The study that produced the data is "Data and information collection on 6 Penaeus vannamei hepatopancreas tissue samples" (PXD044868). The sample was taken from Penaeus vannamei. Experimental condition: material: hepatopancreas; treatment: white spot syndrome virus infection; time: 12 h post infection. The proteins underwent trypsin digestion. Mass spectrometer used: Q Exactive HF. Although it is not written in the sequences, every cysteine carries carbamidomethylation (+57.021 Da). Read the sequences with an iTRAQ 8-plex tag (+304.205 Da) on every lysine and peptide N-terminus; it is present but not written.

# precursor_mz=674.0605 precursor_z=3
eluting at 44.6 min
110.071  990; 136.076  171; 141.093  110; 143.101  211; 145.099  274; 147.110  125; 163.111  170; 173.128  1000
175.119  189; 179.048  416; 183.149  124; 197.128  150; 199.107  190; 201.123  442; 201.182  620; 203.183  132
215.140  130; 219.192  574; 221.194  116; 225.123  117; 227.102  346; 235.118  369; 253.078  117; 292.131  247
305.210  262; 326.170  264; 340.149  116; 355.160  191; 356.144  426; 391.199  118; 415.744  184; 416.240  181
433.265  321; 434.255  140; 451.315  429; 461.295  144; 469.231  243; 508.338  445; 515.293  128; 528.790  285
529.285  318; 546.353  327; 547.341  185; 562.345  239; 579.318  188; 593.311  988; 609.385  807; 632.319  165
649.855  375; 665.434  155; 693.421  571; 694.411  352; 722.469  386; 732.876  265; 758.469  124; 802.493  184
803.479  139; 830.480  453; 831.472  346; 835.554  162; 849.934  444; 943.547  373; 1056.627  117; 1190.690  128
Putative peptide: QLFHPEQ[+0.9840]LITGK (confidence 0.95)
Formula: C79[13C]14H150N22[15N]2O25 | Monoisotopic mass: 2019.1614 Da | Precursor error: -0.9 ppm | Explained intensity: 41% | Bond coverage: 10 of 11 | Order not shown by the fragments: P5-E6
Ions assigned: 110.071 immonium H | 305.210 whole tag | 356.144 int. PEQ[+0.9840] | 415.744 b4 2+ | 433.265 b1 | 451.315 y1 | 469.231 int. PEQ[+0.9840]L | 508.338 y2 | 528.790 b6 2+ | 546.353 b2 | 593.311 b7 2+ | 609.385 y3 | 649.855 b8 2+ | 693.421 b3 | 722.469 y4 | 830.480 b4 | 835.554 y5 | 1190.690 y8